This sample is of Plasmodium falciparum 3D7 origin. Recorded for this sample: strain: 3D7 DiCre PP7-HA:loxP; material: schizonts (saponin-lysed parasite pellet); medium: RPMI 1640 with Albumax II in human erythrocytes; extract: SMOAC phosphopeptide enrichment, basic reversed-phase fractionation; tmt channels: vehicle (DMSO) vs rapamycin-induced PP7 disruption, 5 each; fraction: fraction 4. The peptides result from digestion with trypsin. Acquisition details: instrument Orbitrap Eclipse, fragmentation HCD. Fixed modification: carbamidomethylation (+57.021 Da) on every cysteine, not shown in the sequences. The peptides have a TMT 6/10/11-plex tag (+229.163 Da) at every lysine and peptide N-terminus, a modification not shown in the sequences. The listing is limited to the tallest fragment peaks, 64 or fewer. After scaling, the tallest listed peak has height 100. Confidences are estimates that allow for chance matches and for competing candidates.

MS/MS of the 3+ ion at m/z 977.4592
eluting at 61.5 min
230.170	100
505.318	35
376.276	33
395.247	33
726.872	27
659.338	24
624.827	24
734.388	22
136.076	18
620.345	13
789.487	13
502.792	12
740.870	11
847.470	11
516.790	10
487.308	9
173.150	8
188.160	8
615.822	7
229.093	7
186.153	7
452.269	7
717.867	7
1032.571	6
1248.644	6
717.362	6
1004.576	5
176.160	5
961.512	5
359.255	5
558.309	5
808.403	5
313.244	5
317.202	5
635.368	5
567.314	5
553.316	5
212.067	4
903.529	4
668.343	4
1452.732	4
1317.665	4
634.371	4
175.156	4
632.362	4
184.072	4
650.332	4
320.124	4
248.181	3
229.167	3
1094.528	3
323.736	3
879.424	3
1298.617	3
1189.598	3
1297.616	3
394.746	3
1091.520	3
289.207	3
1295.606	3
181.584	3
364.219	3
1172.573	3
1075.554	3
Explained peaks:
intact tag: 230.170
y2: 505.318
y1: 376.276
b3++: 395.247
b8-H3PO4++: 659.338
b7++: 624.827
y4: 734.388
immonium Y: 136.076
y3: 620.345
b3: 789.487
b9-H3PO4++: 740.870
y5: 847.470
b5++: 516.790
y2-H2O: 487.308
b7-H2O++: 615.822
internal NN: 229.093
b4++: 452.269
b5: 1032.571
b7: 1248.644
y4-NH3: 717.362
a5: 1004.576
y6: 961.512
b6-H2O++: 558.309
b1: 317.202
b6++: 567.314
b4: 903.529
b8-H3PO4: 1317.665
b11-H3PO4++: 879.424
y8: 1189.598
a1: 289.207
y8-NH3: 1172.573
y7: 1075.554
Interpretation: SKDNETDS(+79.97)YYNNNLNDEK (0.95)
Intensity explained: 73%
Protein's organism: Plasmodium falciparum
Observed mass: 2929.356 Da